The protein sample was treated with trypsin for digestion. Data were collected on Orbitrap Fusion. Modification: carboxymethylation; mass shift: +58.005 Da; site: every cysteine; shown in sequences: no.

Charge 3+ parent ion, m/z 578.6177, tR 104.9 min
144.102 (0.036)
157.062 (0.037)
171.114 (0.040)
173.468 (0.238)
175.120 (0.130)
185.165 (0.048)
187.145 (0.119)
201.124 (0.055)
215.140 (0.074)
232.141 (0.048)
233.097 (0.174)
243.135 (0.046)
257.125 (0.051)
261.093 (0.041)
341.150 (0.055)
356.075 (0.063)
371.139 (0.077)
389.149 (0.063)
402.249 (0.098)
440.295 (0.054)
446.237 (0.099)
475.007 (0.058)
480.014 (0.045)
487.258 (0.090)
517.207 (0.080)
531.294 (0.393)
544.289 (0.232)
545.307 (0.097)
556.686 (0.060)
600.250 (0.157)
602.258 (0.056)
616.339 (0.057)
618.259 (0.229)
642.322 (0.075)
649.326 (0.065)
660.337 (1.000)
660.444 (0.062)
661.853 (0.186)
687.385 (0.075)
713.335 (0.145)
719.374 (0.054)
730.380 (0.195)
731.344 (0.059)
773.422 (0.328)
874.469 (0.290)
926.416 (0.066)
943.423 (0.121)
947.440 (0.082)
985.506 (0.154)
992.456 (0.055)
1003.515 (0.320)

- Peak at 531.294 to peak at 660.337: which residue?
  The peaks are 129.043 apart, matching glutamate (E) with residue mass 129.043.

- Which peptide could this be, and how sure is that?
  CVQQTIETIEENIR (confidence 99%)

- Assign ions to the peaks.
  y_1: 175.12
y_3: 402.25
y_4: 531.29
y_5: 660.34
y_6: 773.42
y_7: 874.47
y_8: 1003.52
b_2: 261.09
b_3: 389.15
b_4: 517.21
b_5: 618.26
b_6: 731.34
y_5-H2O: 642.32
y_8-H2O: 985.51
b_3-H2O: 371.14
b_5-H2O: 600.25
b_6-H2O: 713.34
b_8-H2O: 943.42
a_2: 233.10
TI-CO internal: 187.15
TI internal: 215.14
IE internal: 243.14
QQ internal: 257.13
Probably mixed in: VIFLEDDDVAAVVDGR (3+), giving y_2 232.14, y_4 446.24, y_5 545.31, y_7 687.39, b_8 947.44